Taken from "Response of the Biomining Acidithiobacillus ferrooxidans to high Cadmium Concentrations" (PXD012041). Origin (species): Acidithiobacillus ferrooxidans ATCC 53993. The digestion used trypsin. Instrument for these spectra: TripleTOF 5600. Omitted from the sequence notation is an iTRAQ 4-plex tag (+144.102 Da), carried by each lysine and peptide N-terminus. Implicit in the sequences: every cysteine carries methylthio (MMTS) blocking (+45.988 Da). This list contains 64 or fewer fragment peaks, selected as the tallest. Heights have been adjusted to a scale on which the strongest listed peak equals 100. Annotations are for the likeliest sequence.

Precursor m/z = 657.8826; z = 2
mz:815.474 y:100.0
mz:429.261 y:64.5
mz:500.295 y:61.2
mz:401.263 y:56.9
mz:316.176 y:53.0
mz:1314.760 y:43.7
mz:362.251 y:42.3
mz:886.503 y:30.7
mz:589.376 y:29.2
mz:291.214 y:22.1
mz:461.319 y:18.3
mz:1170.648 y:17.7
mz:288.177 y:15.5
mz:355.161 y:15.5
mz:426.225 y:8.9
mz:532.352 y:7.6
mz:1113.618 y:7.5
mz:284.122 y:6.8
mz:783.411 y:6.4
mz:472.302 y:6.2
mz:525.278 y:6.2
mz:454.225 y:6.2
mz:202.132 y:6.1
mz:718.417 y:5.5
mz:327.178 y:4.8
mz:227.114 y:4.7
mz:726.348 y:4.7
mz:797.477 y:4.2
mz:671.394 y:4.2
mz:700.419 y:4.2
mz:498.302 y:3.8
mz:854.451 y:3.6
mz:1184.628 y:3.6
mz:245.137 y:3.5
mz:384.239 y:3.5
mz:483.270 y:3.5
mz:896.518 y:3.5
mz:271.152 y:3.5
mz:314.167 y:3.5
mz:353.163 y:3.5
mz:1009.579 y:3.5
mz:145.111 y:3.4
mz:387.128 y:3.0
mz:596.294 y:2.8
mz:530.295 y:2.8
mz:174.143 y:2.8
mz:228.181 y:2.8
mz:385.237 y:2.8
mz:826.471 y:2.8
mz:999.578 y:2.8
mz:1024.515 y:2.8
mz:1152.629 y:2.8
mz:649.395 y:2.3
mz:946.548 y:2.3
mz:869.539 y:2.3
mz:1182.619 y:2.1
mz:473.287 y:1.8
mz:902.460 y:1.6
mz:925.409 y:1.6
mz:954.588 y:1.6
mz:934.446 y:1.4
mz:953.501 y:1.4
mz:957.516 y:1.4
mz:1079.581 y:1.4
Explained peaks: 291.214 [y1] | 362.251 [y2] | 461.319 [y3] | 532.352 [y4] | 589.376 [y5] | 718.417 [y6] | 815.474 [y7] | 886.503 [y8] | 999.578 [y9] | 1113.618 [y10] | 202.132 [b1] | 316.176 [b2] | 429.261 [b3] | 500.295 [b4] | 783.411 [b7] | 854.451 [b8] | 953.501 [b9] | 700.419 [y6-H2O] | 797.477 [y7-H2O] | 483.270 [b4-NH3] | 288.177 [a2] | 401.263 [a3] | 472.302 [a4] | 1314.760 [p] | 284.122 [int. PEG] | 355.161 [int. APEG] | 454.225 [int. PEGAV]
ID: GNLAPEGAVAK [0.99]
Chemical formula: C52[13C]6H99N15[15N]2O17 | Calculated mass: 1313.7547 Da | Precursor mass error: -3.1 ppm | Cleavages seen: 10 of 10 | From protein: Dihydroxy-acid dehydratase (ilvD-1, B7JB12) | Organism: Acidithiobacillus ferrooxidans